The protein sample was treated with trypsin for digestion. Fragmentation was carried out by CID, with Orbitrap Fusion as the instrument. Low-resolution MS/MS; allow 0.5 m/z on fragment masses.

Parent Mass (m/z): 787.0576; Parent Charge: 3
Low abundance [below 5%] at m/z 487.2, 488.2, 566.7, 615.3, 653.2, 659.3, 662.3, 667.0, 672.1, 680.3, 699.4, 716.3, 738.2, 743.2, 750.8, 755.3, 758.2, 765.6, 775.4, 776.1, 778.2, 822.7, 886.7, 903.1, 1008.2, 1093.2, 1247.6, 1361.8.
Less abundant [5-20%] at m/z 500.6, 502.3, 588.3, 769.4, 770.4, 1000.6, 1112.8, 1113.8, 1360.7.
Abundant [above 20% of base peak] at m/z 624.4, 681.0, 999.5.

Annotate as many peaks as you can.
ion	m/z
y9++	500.6
b6++	502.3
b7++	566.7
b8++	624.4
b9++	681.0
y6-NH3	699.4
y6	716.3
y7-H2O	769.4
y9	999.5
y9 M+1	1000.6
b16++	1008.2
b17++	1093.2
y10	1112.8
y10 M+1	1113.8
b8	1247.6
b9	1360.7
b9 M+1	1361.8

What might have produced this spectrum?
(tmt)-RTEEEEEDLPDAQTAAK(ac)R
ID confidence: almost certain